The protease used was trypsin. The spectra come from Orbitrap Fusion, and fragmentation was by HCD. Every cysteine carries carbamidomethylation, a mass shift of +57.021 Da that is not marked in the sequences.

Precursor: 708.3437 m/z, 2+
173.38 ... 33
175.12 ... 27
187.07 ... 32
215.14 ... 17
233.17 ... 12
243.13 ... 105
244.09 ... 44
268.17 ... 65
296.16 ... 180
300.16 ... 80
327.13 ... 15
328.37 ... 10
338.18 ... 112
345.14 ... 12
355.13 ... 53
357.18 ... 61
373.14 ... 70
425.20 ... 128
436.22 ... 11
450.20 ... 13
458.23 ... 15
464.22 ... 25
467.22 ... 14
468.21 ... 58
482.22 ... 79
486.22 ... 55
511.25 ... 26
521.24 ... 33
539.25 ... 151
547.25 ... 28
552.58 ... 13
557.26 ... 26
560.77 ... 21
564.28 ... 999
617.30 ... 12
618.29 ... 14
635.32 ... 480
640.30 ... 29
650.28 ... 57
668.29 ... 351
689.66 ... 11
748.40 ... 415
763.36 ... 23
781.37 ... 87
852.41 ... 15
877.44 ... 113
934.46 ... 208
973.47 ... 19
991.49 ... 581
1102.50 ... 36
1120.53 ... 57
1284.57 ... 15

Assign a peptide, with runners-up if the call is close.
[Gln->pyro-Glu]-QALEGGELAPEYR
Conf.: very strong, 99%

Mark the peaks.
y1 +R: 175.12
y2 +Y: 338.18
y3 +E: 467.22
y4 +P: 564.28
y5 +A: 635.32
y6 +L: 748.40
y7 +E: 877.44
y8 +G: 934.46
y9 +G: 991.49
y10 +E: 1120.53
y10(2+): 560.77
b3 +[Gln->pyro-Glu]-QAL: 296.16
b4 +E: 425.20
b5 +G: 482.22
b6 +G: 539.25
b7 +E: 668.29
b8 +L: 781.37
b9 +A: 852.41
y3-17: 450.20
y4-17: 547.25
y5-17: 618.29
y9-18: 973.47
b5-18: 464.22
b6-18: 521.24
b7-18: 650.28
b8-18: 763.36
a3: 268.17
a6: 511.25
a7: 640.30
int EG: 187.07
int LE-28: 215.14
int LE: 243.13
int EGG: 244.09
int LEG: 300.16
int LEGG: 357.18
int EGGE: 373.14

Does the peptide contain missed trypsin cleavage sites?
There are none.

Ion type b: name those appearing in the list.
b3, b4, b5, b6, b7, b8 and b9.

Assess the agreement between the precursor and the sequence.
The calculated m/z comes out at 708.3437, for an error of 0.0 ppm.